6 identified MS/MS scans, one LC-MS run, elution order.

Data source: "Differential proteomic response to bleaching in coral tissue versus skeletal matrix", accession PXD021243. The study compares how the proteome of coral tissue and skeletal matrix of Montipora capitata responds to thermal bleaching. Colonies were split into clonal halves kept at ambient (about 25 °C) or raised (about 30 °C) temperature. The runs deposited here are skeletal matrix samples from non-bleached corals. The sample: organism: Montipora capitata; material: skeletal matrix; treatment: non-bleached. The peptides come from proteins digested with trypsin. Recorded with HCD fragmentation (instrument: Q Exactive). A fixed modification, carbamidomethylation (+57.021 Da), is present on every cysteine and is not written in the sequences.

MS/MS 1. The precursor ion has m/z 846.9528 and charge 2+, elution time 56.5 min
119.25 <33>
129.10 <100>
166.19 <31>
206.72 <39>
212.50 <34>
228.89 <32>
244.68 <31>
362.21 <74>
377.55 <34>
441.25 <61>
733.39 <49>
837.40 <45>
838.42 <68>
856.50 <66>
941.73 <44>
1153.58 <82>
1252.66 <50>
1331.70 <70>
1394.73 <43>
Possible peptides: {"GGIAAAVCHGPAGIVNTK": "probable, 90%"}
Peak assignments:
y3	362.21
y9	856.50
y11	1153.58
y12	1252.66
y14	1394.73
y15++	733.39
b6	441.25
b9	837.40
b15	1331.70
y1-H2O	129.10

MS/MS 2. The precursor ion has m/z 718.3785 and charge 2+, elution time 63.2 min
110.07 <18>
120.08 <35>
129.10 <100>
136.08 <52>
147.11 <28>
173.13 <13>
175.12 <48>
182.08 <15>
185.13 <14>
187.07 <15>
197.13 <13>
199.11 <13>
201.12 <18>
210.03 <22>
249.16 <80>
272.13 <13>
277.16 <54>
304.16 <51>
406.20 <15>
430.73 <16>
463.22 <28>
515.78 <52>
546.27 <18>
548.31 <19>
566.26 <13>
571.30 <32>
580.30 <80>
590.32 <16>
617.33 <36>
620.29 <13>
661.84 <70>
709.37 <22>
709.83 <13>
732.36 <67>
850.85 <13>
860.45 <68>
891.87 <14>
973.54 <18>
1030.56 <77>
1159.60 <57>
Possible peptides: {"LYEGLKDLAEER": "secure, 99%"}
Peak assignments:
y1	175.12
y2	304.16
y5	617.33
y6	732.36
y7	860.45
y7++	430.73
y8	973.54
y9	1030.56
y9++	515.78
y10	1159.60
y10++	580.30
y11++	661.84
b2	277.16
b3	406.20
b4	463.22
y10-H2O++	571.30
a2	249.16
prec-H2O++	709.37
int(LA)	185.13
int(EG)	187.07
Imm-Y	136.08

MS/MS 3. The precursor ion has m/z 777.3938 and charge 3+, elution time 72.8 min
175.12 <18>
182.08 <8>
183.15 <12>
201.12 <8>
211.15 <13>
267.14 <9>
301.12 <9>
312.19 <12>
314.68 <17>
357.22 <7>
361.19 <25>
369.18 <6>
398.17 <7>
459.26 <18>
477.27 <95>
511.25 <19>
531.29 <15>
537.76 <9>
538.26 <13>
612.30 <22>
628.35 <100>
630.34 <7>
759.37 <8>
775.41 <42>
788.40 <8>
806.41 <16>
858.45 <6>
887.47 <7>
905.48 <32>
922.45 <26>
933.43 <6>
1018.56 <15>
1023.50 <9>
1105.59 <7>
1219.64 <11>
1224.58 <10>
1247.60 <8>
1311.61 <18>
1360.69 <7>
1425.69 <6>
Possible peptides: {"KDLYANTVLSGGSTM[+15.9949]FPGIADR as its M+1 isotope": "probable, 85%"}
Peak assignments:
y1	175.12
y3	361.19
y5	531.29
y6	628.35
y6++	314.68
y7	775.41
y8	922.45
y9	1023.50
y12	1224.58
y13	1311.61
b3	357.22
b7	806.41
b8	905.48
b9	1018.56
b10	1105.59
b12	1219.64
y8-CH4SO	858.45
y13-CH4SO	1247.60
y14-CH4SO	1360.69
b7-H2O	788.40
b8-H2O	887.47
int(TV)	201.12

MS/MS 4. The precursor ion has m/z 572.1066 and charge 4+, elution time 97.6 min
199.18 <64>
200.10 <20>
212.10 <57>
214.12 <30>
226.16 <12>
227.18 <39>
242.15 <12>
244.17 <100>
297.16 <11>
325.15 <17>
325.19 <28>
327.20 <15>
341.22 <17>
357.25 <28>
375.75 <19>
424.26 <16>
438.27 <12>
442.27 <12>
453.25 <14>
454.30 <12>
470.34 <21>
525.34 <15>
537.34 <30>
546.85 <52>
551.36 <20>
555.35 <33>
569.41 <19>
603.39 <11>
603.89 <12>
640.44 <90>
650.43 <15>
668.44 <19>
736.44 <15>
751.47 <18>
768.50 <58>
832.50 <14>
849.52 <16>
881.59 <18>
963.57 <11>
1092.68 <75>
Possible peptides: {"LLAGVTIAQGGVLPNIQAVLLPK": "secure, 99%"}
Peak assignments:
y2	244.17
y3	357.25
y4	470.34
y5	569.41
y6	640.44
y7	768.50
y8	881.59
y10	1092.68
y10++	546.85
y11++	603.39
b2	227.18
b5	454.30
b6	555.35
b7	668.44
y2-H2O	226.16
y7-NH3	751.47
b6-H2O	537.34
b7-H2O	650.43
b9-H2O	849.52
b11-H2O	963.57
a2	199.18
int(AQ)	200.10
int(PN)	212.10
int(GGV)	214.12
int(IQ)	242.15
int(LPN)	325.19
int(GGVL)	327.20
int(LAGV)	341.22
int(VLPN)	424.26
int(LPNI)	438.27
int(PNIQ)	453.25
y11++ isotope	603.89

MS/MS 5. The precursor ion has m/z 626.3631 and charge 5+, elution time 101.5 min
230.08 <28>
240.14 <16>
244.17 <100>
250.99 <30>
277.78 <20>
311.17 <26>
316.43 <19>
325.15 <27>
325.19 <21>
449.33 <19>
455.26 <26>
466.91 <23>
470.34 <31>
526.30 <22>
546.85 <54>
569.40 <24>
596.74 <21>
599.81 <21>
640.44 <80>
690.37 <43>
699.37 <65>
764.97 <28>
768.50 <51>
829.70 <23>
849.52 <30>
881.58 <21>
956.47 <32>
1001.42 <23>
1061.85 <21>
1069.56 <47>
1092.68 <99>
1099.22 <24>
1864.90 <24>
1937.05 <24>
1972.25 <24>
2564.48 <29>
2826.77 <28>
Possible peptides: {"NDEELNKLLAGVTIAQGGVLPNIQAVLLPK": "probable, 90%"}
Peak assignments:
y2	244.17
y4	470.34
y5	569.40
y6	640.44
y7	768.50
y8	881.58
y10	1092.68
y10++	546.85
b2	230.08
b8	956.47
b9	1069.56
b13++	699.37
b13-H2O++	690.37
int(LPN)	325.19

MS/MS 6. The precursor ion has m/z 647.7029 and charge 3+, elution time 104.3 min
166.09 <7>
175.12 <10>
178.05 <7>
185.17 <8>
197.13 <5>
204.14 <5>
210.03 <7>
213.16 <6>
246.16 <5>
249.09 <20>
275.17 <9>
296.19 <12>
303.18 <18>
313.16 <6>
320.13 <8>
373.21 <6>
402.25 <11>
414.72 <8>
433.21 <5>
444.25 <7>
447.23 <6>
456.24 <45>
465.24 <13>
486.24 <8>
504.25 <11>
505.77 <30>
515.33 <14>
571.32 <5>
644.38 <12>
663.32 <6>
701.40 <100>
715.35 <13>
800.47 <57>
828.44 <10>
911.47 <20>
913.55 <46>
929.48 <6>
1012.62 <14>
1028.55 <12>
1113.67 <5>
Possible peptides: {"M[+15.9949]TAIAPNLTVLVGELVGAR": "secure, 99%"}
Peak assignments:
y1	175.12
y2	246.16
y3	303.18
y4	402.25
y5	515.33
y6	644.38
y7	701.40
y8	800.47
y9	913.55
y10	1012.62
y11	1113.67
b2	249.09
b3	320.13
b4	433.21
b5	504.25
b7	715.35
b8	828.44
b9	929.48
b10	1028.55
b5-H2O	486.24
b9-H2O	911.47
int(VL-CO)	185.17
int(VL)	213.16